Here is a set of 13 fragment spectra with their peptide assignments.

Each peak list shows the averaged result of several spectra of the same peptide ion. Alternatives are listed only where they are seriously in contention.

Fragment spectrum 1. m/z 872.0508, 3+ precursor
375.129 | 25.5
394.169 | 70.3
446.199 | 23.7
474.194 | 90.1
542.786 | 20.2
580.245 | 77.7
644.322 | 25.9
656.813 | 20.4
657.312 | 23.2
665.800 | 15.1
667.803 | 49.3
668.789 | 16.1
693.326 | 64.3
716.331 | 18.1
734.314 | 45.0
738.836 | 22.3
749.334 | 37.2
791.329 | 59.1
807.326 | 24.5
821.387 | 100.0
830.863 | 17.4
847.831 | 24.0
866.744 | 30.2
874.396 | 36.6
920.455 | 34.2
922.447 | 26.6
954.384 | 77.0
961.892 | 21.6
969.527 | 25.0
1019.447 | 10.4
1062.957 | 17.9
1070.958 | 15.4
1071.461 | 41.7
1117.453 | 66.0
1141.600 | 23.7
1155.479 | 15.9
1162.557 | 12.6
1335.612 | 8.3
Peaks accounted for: y3 (394.169); y4 (580.245); y5 (693.326); y6 (821.387); y7 (920.455); y9 (1162.557); y11(2+) (667.803); y12(2+) (749.334); y13(2+) (830.863); y17(2+) (1070.958); b3 (375.129); b4 (474.194); b6 (734.314); b7 (791.329); b8 (954.384); b9 (1117.453); a4 (446.199); int. PYGYYY (807.326)
Possible sequences:
1. C[Carbamidomethyl]VDVPYGYYYN[Deamidated]GNQVQLWSC[Carbamidomethyl]K | high
Residues whose order the peaks leave open: C1-D3, P5-Y6, N11-G12, N13-Q14, S19-K21

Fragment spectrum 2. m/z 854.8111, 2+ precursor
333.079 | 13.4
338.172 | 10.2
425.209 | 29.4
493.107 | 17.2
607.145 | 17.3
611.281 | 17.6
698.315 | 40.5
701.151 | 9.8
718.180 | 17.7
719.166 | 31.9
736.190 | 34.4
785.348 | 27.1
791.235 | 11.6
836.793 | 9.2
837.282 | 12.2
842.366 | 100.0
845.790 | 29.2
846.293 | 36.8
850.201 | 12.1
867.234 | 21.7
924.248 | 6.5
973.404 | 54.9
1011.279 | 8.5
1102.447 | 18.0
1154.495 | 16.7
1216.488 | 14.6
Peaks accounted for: y2 (338.172); y3 (425.209); y4 (611.281); y5 (698.315); y6 (785.348); y7 (842.366); y8 (973.404); y9 (1102.447); y10 (1216.488); b3 (333.079); b4 (493.107); b5 (607.145); b6 (736.190); b7 (867.234); b8 (924.248); b9 (1011.279); b6-H2O (718.180); b6-NH3 (719.166); b7-NH3 (850.201); precursor-H2O(2+) (845.790); precursor-NH3(2+) (846.293)
Possible sequences:
1. C[Carbamidomethyl]DGC[Carbamidomethyl]NEMGSSWSYR | very high
Residues whose order the peaks leave open: C1-G3, Y13-R14

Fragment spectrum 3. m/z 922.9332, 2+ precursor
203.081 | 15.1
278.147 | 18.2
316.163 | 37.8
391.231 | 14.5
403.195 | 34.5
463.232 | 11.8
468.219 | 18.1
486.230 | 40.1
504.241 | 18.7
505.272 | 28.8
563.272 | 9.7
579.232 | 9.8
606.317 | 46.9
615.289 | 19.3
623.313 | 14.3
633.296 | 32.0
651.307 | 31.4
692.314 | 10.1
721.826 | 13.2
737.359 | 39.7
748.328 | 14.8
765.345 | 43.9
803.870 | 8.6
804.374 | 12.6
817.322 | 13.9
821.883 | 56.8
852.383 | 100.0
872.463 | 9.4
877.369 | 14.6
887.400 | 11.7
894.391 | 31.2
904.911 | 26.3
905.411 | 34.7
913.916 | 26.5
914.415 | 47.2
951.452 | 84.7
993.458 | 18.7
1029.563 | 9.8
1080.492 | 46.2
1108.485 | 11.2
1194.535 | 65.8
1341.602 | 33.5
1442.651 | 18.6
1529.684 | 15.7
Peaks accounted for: y2 (278.147); y3 (391.231); y4 (505.272); y5 (606.317); y6 (737.359); y7 (852.383); y8 (951.452); y9 (1080.492); y10 (1194.535); y11 (1341.602); y12 (1442.651); y12(2+) (721.826); y13 (1529.684); y14(2+) (821.883); y15(2+) (887.400); b2 (203.081); b3 (316.163); b4 (403.195); b5 (504.241); b6 (651.307); b7 (765.345); b8 (894.391); b9 (993.458); b10 (1108.485); b5-H2O (486.230); b6-H2O (633.296); b7-NH3 (748.328); b8-NH3 (877.369); a6 (623.313); precursor-H2O(2+) (913.916); precursor-NH3(2+) (914.415)
Possible sequences:
1. AMLSTFNEVDMTNLMK | very high
Residues whose order the peaks leave open: M15-K16

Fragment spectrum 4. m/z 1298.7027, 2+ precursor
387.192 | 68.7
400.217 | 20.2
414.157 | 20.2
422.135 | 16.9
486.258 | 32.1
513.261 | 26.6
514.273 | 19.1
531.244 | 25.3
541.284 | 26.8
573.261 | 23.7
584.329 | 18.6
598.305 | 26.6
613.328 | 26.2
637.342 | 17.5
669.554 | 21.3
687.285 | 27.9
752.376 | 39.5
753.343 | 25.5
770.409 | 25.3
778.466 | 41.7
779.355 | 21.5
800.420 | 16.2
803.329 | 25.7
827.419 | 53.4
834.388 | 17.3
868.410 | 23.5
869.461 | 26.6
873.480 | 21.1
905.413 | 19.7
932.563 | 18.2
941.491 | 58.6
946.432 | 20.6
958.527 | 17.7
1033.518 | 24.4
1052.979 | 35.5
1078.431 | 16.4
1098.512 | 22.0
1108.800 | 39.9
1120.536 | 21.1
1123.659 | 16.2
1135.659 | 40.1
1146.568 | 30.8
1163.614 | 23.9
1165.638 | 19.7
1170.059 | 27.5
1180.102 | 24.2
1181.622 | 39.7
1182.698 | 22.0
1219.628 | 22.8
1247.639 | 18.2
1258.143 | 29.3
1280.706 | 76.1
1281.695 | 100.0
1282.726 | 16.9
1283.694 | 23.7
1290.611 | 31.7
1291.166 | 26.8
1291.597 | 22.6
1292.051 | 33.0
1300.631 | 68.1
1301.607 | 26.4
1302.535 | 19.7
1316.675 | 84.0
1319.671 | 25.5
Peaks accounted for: y3 (387.192); y4 (486.258); y9 (1033.518); y10 (1120.536); y11 (1219.628); y12 (1316.675); b6 (513.261); b9 (770.409); b10 (827.419); b13 (1181.622); b14 (1280.706); y8-H2O (868.410); y8-NH3 (869.461); b9-H2O (752.376); b13-H2O (1163.614); b6 isotope (514.273); b14 isotope (1281.695)
Possible sequences:
1. AVAEAAVSAGLQLVPVSFSAIEVPDR | high
Residues whose order the peaks leave open: A1-A6, V7-A9, L11-L13, F18-E22, P24-R26

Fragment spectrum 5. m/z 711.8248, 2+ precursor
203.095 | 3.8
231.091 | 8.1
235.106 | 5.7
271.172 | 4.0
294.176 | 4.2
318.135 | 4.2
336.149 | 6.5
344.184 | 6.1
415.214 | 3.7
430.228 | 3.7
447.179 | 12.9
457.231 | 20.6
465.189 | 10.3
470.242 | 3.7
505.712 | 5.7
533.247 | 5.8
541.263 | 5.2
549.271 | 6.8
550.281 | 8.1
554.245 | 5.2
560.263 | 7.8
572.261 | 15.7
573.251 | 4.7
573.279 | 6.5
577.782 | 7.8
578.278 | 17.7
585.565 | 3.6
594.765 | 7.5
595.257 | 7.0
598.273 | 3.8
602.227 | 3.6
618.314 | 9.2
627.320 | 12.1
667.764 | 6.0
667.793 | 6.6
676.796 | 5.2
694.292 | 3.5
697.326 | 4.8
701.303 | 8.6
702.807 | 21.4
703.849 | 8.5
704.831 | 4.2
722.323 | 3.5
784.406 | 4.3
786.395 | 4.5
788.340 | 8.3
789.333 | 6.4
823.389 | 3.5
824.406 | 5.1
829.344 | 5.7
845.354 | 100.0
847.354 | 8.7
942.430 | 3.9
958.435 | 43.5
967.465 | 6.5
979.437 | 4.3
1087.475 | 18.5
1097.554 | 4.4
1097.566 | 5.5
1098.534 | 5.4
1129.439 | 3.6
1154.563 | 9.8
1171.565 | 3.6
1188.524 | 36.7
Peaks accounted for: y2 (294.176); y3 (457.231); y4 (572.261); y5 (701.303); y6 (788.340); y7 (845.354); y8 (958.435); y9 (1087.475); y10 (1188.524); y10(2+) (594.765); b2 (235.106); b3 (336.149); b4 (465.189); b5 (578.278); b7 (722.323); b10 (1129.439); y4-H2O (554.245); b3-H2O (318.135); b4-H2O (447.179); b5-H2O (560.263); a5 (550.281); precursor-H2O(2+) (702.807); int. TE-CO (203.095); int. TE (231.091); y10(2+) isotope (595.257); y6 isotope (789.333)
Possible sequences:
1. AYTEIGSEN[Deamidated]YFK | very high
Residues whose order the peaks leave open: A1-Y2, F11-K12

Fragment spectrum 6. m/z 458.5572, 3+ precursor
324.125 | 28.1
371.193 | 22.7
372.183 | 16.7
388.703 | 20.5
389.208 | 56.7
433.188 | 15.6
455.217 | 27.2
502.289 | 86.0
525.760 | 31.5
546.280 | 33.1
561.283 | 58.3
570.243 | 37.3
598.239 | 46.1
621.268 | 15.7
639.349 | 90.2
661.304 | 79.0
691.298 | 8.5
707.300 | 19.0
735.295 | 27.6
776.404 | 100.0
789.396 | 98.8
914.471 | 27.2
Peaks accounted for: y3 (389.208); y4 (502.289); y5 (639.349); y6 (776.404); y6(2+) (388.703); y8(2+) (525.760); y9(2+) (561.283); b3 (324.125); b5 (598.239); b6 (735.295); y3-H2O (371.193); y3-NH3 (372.183); a5 (570.243); a6 (707.300)
Possible sequences:
1. DHAHHHHLVDR | very high
Residues whose order the peaks leave open: D1-H2, V9-R11

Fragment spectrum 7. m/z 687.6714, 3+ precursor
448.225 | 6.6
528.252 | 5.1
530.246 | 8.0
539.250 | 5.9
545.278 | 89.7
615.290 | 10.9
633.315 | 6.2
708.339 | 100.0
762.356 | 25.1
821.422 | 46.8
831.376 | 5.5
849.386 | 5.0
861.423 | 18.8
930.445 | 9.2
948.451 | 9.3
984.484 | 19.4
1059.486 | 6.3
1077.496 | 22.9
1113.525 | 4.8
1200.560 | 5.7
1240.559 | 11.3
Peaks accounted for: y3 (448.225); y4 (545.278); y5 (708.339); y6 (821.422); y7 (984.484); y8 (1113.525); y9 (1200.560); b5 (615.290); b6 (762.356); b7 (861.423); b8 (948.451); b9 (1077.496); b9(2+) (539.250); b10 (1240.559); y4-NH3 (528.252); b8-H2O (930.445); b9-H2O (1059.486); b9-H2O(2+) (530.246)
Possible sequences:
1. DLKEEFVSEYIYPC[Carbamidomethyl]LR | very high
Residues whose order the peaks leave open: D1-E5, C14-R16

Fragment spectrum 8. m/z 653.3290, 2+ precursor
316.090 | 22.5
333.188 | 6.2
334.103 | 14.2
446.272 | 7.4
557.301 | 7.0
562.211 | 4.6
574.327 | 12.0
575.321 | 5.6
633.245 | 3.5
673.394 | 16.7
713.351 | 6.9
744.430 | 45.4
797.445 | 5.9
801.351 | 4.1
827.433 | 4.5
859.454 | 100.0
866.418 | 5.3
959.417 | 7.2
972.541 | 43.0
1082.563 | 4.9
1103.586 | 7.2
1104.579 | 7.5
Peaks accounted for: y2 (333.188); y3 (446.272); y4 (574.327); y5 (673.394); y6 (744.430); y7 (859.454); y8 (972.541); y9 (1103.586); b3 (334.103); b5 (562.211); b6 (633.245); y4-NH3 (557.301); b3-H2O (316.090); y4 isotope (575.321); y9 isotope (1104.579)
Possible sequences:
1. DSMIDAVQLWK | very high
Residues whose order the peaks leave open: D1-S2, W10-K11

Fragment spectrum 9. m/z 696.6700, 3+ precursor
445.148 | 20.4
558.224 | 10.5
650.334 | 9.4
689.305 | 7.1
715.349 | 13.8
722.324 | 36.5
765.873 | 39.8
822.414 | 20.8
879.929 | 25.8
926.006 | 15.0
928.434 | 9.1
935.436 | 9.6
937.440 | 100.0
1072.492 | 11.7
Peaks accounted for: y6 (722.324); y8 (935.436); y9 (1072.492); y12(2+) (715.349); y13(2+) (765.873); y14(2+) (822.414); y15(2+) (879.929); y16(2+) (937.440); b4 (445.148); b5 (558.224); y16-H2O(2+) (928.434)
Possible sequences:
1. DVDDITMLLHNVPYGEEK | high
Residues whose order the peaks leave open: D1-V2, M7-L9, N11-V12, P13-K18

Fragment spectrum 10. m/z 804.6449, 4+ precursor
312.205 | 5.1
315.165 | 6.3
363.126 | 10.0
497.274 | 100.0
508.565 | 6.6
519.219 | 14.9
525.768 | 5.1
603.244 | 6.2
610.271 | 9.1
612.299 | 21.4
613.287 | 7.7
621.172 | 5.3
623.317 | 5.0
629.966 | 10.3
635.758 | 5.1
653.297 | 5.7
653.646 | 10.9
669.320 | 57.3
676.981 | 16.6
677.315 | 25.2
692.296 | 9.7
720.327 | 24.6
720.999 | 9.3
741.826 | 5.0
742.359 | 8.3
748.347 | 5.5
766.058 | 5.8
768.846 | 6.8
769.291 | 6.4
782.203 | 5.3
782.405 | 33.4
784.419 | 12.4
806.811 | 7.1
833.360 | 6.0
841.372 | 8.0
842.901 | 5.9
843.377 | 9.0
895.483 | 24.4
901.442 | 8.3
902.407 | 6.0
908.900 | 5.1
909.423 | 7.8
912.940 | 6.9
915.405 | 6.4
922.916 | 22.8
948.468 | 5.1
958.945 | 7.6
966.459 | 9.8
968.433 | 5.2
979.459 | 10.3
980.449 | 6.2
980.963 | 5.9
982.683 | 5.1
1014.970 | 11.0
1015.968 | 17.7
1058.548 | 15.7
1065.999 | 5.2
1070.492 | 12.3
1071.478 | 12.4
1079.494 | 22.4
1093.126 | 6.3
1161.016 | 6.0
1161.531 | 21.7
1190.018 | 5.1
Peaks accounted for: y4 (497.274); y5 (612.299); y6 (669.320); y7 (782.405); y8 (895.483); y9 (1058.548); b4 (363.126); b6 (519.219); b10 (901.442); b17(2+) (841.372); b18(2+) (922.916); b19(2+) (979.459); b20(2+) (1014.970); b21(2+) (1079.494); b22(2+) (1161.016); y17-H2O(2+) (958.945); b16-NH3(2+) (768.846); b21-H2O(2+) (1070.492); int. GGVT (315.165)
Possible sequences:
1. ASM[Oxidation]GGVTAPIHWGGQSQYIAEYLIGDPPQR | high
Residues whose order the peaks leave open: A1-G4, G5-V6, T7-I10, H11-Q17, P27-R30

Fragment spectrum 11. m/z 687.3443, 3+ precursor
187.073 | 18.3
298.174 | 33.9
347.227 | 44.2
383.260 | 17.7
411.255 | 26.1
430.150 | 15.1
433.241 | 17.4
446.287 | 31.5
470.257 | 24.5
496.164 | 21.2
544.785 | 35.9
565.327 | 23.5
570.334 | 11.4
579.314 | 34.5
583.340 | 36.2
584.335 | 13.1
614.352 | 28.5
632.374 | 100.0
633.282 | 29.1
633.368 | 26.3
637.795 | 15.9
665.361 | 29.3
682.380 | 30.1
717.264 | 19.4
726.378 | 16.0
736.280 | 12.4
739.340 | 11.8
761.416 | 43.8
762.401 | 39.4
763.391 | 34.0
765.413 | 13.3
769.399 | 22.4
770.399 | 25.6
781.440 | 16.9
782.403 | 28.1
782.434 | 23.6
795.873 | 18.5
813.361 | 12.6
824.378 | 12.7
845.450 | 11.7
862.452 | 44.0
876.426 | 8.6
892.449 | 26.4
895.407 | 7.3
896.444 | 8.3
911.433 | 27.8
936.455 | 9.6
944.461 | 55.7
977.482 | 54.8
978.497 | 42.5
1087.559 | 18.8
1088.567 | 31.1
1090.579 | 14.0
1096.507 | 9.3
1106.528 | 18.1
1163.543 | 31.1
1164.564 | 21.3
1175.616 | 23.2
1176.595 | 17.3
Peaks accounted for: y3 (347.227); y4 (446.287); y5 (632.374); y6 (761.416); y7 (862.452); y8 (977.482); y9 (1106.528); y10 (1163.543); y13(2+) (739.340); y14(2+) (795.873); y17(2+) (944.461); b5 (470.257); b6 (583.340); b8 (769.399); y5-H2O (614.352); y7-NH3 (845.450); y11-NH3(2+) (637.795); b6-H2O (565.327); b10-H2O (936.455); int. GE (187.073); int. PSL (298.174); int. PSLL (411.255); int. QGED (430.150); b6 isotope (584.335); y5 isotope (633.368); y8 isotope (978.497); y10 isotope (1164.564)
Possible sequences:
1. ATPSLLGEQGEDTEWVTVK | very high
Residues whose order the peaks leave open: A1-T2, P3-L5, G7-E8, T17-K19

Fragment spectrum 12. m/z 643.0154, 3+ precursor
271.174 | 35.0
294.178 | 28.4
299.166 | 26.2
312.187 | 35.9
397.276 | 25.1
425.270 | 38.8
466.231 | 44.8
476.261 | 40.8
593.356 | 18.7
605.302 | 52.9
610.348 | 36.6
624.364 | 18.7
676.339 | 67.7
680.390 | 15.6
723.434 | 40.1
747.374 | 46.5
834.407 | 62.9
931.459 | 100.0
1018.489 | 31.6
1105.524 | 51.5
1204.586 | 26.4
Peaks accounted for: y4 (476.261); y5 (605.302); y6 (676.339); y7 (747.374); y8 (834.407); y9 (931.459); y9(2+) (466.231); y10 (1018.489); y11 (1105.524); y12 (1204.586); b4 (299.166); b7 (610.348); b8 (723.434); a4 (271.174); int. PTL-H2O (294.178); int. PTL (312.187); int. PTLI (425.270)
Possible sequences:
1. AGAVPTLIVSSPSAAEAVMR | very high
Taxon: Zea mays | Residues whose order the peaks leave open: A1-V4, P5-L7, A17-R20

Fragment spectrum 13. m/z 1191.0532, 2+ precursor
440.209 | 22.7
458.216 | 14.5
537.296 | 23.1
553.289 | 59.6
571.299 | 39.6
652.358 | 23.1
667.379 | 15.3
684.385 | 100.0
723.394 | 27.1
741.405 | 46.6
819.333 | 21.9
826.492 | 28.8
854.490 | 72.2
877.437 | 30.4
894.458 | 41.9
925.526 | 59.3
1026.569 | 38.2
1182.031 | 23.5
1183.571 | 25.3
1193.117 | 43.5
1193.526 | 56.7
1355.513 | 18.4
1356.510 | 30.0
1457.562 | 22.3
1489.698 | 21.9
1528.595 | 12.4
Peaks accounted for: y7 (819.333); y11 (1355.513); b5 (458.216); b6 (571.299); b7 (684.385); b8 (741.405); b9 (854.490); b10 (925.526); b11 (1026.569); b5-H2O (440.209); b6-H2O (553.289); b8-H2O (723.394); a9 (826.492); precursor-H2O(2+) (1182.031); y11 isotope (1356.510)
Possible sequences:
1. AEVASLLGLATYEDEEEDEAAR | high
Residues whose order the peaks leave open: A1-S5, Y12-E15, E16-R22

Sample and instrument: The sample is from Zea mays. Fragmentation was done with CID.